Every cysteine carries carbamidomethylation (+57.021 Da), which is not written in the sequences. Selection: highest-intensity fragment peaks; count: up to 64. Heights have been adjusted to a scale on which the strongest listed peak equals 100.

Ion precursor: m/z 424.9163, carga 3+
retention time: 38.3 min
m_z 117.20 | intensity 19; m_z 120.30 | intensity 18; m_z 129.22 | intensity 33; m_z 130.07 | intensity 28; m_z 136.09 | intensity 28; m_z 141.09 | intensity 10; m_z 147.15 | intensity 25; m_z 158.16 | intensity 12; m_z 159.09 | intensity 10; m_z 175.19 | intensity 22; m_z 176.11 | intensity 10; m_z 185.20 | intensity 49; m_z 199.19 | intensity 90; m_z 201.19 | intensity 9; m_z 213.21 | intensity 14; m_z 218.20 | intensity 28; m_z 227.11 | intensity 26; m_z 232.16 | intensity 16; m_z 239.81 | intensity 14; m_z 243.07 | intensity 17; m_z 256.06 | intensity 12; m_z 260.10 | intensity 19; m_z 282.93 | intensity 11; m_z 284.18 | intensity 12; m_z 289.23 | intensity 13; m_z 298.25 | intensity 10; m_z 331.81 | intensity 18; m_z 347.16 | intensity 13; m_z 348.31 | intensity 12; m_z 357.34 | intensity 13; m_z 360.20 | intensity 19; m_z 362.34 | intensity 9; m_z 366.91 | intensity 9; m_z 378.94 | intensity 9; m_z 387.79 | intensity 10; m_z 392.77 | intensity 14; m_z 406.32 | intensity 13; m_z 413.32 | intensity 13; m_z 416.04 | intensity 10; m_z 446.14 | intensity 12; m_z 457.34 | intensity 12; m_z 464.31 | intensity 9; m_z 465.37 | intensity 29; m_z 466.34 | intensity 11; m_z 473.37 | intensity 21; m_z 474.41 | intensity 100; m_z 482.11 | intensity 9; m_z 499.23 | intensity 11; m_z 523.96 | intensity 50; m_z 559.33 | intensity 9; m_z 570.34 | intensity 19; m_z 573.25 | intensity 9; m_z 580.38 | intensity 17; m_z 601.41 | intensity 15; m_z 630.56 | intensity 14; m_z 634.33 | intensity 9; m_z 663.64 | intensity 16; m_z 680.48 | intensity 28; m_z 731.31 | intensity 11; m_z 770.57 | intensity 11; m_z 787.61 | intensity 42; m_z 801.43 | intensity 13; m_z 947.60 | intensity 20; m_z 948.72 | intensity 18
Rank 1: LLVCADKIAAAK [firm]
Formula: C56H101N15O16S; Error: -0.1 ppm; Explained intensity: 43%; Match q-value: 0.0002; Species: Methylorubrum extorquens
Interpreted peaks: 147.15 [y1], 218.20 [y2], 289.23 [y3], 360.20 [y4], 473.37 [y5], 601.41 [y6], 787.61 [y8], 947.60 [y9], 474.41 [y9^2+], 523.96 [y10^2+], 580.38 [y11^2+], 227.11 [b2], 457.34 [b8^2+], 129.22 [y1-H2O], 199.19 [a2], 298.25 [a3], 201.19 [y2-NH3 or y6^3+]

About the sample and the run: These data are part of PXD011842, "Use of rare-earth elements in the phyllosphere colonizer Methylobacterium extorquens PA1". In terms of species, the sample is from Methylorubrum extorquens PA1. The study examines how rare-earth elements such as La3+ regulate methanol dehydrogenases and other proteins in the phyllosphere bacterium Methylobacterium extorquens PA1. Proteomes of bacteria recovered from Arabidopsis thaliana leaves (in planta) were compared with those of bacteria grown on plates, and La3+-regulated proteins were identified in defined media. Recorded for this sample: strain: PA1; material: bacterial cells; setting: in planta (Arabidopsis thaliana phyllosphere). Proteolysis was carried out with trypsin. The peptide ions were fragmented by HCD; the mass spectrometer was Orbitrap Fusion. Expect fragment mass errors of up to 0.5 m/z.